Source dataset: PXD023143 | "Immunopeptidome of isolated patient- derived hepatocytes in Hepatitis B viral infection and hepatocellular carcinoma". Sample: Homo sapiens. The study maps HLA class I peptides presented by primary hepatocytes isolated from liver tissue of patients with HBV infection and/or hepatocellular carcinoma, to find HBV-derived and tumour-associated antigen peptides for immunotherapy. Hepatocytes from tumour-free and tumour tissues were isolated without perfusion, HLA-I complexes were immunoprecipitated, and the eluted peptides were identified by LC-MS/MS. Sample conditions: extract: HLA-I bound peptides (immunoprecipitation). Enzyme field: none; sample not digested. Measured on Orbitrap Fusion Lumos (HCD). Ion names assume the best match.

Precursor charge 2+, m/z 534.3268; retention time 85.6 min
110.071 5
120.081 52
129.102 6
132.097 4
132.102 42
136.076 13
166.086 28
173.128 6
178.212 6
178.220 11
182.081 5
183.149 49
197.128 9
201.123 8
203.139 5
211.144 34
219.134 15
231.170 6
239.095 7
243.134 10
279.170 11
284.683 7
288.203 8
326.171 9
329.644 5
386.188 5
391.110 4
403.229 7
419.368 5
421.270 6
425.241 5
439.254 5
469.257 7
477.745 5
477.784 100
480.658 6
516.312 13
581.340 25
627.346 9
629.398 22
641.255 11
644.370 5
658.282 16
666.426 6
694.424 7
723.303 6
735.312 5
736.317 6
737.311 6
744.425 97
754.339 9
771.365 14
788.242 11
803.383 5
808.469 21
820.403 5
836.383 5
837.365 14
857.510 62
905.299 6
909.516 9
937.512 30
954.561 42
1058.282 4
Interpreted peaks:
132.102 → y(1)
288.203 → y(2)
403.229 → y(3)
516.312 → y(4)
629.398 → y(5)
744.425 → y(6)
857.510 → y(7)
954.561 → y(8)
477.784 → y(8)^2
211.144 → b(2)
439.254 → b(4)
183.149 → a(2)
326.171 → internal-PID
Peptide call: IPIDLLDRL, confident
Elemental formula: C49H86N12O14
Precursor mass error: +0.4 ppm
Share of listed intensity explained: 50%
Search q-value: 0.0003
Species: Homo sapiens
Residues the ladder does not order: none